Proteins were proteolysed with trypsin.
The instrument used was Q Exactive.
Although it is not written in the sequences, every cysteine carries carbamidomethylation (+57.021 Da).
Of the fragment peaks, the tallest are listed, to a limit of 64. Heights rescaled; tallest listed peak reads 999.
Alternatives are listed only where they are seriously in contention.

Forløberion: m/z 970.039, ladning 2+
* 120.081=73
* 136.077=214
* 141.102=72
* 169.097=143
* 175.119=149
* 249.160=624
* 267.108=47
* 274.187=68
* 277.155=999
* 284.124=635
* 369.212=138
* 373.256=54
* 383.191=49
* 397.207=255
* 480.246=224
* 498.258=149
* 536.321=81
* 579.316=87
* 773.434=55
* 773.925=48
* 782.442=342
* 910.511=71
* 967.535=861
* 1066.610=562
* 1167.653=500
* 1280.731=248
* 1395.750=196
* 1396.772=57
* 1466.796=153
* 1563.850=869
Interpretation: YLVPADLTVGQFVYVVR
Est. probability: 99%
Other contenders: none in contention
PTMs: none | Chemical formula: C93H143N21O24 | Calculated mass: 1938.0615 Da | Explained intensity: 93% | Backbone bonds with an ion: 14 of 16 | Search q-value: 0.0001 | Neutral mass: 1938.063 Da
Fragment ions:
175.119,y1
274.187,y2
373.256,y3
536.321,y4
782.442,y6
910.511,y7
967.535,y8
1066.610,y9
1167.653,y10
1280.731,y11
1395.750,y12
1466.796,y13
1563.850,y14
277.155,b2
773.434,y14-18^2+
773.925,y14-17^2+
249.160,a2
141.102,int PA-28
169.097,int PA
284.124,int PAD
383.191,int VPAD
397.207,int PADL
498.258,int PADLT
120.081,imm F
136.077,imm Y